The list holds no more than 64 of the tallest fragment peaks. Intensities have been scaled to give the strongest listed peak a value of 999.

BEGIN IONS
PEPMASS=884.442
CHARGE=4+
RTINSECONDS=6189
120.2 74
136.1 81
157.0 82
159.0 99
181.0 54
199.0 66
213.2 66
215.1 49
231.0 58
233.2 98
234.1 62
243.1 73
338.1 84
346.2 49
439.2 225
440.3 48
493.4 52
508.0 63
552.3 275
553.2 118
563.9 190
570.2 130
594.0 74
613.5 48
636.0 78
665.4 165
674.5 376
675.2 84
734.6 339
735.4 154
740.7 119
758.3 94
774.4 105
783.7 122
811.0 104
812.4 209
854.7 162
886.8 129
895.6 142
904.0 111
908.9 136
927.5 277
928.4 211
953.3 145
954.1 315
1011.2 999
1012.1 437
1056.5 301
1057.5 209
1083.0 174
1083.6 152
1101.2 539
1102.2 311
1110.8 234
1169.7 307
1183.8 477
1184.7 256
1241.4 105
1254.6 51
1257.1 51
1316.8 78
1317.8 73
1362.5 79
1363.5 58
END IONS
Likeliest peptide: GTSERLTMHLVEEHSVVDPTFIEDFLLTYR
Assignment confidence: very high
Modified residues: none | Calculated mass: 3533.7501 Da | Cleavages seen: 17 of 29 | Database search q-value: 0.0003 | Protein's organism: Mus musculus | Measured neutral mass: 3533.739 Da
Annotated peaks:
120.2  imm. F
136.1  imm. Y
157.0  y1-H2O
159.0  b2
338.1  y2
439.2  y3
440.3  y3 M+1
552.3  y4
553.2  y4 M+1
563.9  b10++
570.2  b15+++
613.5  b11++
636.0  b17+++
665.4  y5
674.5  b18+++
740.7  b20+++
811.0  b14++
812.4  y6
854.7  b15++
904.0  b16++
927.5  y7
928.4  y7 M+1
953.3  b17++
1011.2  b18++
1056.5  y8
1057.5  y8 M+1
1101.2  b20-H2O++
1169.7  y9
1183.8  b21++
1316.8  y10
1317.8  y10 M+1
1362.5  b24++

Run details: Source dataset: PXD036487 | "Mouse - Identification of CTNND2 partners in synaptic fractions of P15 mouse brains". Sample species: Mus musculus. The sample: strain: Swiss; material: brain synaptic membrane fraction; time: postnatal day 15. For digestion, trypsin was used. Fragmentation: HCD; instrument: Orbitrap Fusion. Fragments were measured at unit resolution, so match them within 0.5 m/z.